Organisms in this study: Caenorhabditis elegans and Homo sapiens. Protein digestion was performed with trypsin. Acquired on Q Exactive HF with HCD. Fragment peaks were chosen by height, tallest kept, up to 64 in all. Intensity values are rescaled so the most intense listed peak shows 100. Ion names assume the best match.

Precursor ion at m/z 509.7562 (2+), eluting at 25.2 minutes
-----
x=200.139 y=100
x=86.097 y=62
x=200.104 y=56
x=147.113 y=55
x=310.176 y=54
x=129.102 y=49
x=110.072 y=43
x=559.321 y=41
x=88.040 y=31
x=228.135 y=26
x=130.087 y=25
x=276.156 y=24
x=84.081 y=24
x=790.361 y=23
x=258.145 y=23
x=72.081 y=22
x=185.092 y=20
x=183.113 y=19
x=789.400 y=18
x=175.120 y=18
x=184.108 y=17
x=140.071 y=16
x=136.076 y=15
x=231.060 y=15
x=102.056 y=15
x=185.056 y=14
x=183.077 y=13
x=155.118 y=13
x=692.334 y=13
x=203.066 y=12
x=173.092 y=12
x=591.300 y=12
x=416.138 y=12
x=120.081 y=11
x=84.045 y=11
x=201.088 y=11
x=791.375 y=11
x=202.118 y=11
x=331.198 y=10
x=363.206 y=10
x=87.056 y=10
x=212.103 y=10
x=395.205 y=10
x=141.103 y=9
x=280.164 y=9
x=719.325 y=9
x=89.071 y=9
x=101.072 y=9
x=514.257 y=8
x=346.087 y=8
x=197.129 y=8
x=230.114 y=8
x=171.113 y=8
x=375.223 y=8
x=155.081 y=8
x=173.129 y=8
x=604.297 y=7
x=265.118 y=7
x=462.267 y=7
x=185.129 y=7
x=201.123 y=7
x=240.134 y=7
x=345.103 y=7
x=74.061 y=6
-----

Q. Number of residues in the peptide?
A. Residue count: 9.

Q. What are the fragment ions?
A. 147.113 y1+, 276.156 y2+, 591.300 y5+, 789.400 y7+, 395.205 y7++, 230.114 b2+, 129.102 y1-H2O+, 130.087 y1-NH3+, 258.145 y2-H2O+, 212.103 b2-H2O+, 101.072 a1+, 202.118 a2+, 74.061 imm(T), 84.045 imm(E-H2O), 84.081 imm(K-NH3), 86.097 imm(L/I), 88.040 imm(D), 102.056 imm(E)

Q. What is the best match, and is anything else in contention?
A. QTPTSLDEK
Assignment confidence: 0.99
Next best: none in contention

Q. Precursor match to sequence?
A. Compared with the calculated m/z (509.7562), the error amounts to 0.0 ppm.

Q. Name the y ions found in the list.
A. y1, y2, y5 and y7.